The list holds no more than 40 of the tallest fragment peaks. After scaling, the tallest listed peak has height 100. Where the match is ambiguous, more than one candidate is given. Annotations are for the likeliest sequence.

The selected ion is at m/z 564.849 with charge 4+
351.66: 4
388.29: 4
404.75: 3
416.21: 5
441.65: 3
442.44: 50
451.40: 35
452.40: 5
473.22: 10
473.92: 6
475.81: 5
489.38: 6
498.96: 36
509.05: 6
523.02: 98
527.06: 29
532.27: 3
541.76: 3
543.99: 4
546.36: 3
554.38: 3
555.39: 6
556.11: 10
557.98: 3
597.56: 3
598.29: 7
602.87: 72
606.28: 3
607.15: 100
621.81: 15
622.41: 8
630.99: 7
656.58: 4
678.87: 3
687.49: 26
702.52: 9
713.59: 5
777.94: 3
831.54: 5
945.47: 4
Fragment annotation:
451.40,y1
442.44,y2^2
498.96,y3^2
607.15,y5^2
656.58,y6^2
713.59,y7^2
777.94,y8^2
546.36,b3
702.52,b5
831.54,b6
945.47,b7
473.22,b7^2
523.02,b8^2
630.99,b10^2
687.49,b11^2
621.81,b10-H2O^2
452.40,y1 M+1
Proposed sequence: (tmtpro)-GLAGVENVSELK(tmtpro)K(tmtpro), near certain
Modifications: a TMTpro tag on the N-terminus, a TMTpro tag on K12 and a TMTpro tag on K13
Formula: C82[13C]21H177N19[15N]6O29
Explained intensity: 68%
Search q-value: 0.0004
Source protein: Glycogen phosphorylase, muscle form (Pygm, Q9WUB3)
Position in protein: 18-30
Precursor neutral mass: 2255.367 Da

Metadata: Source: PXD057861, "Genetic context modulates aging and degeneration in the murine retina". In terms of species, the sample is from Mus musculus. Experimental condition: material: retina; mixed conditions: nine mouse strains at 4, 12 and 18 months, both sexes, plus pooled carrier channel. Protease for the digest: trypsin. Fragmentation: CID; instrument: Orbitrap Eclipse. MS2 resolution: low (0.5 m/z tolerance).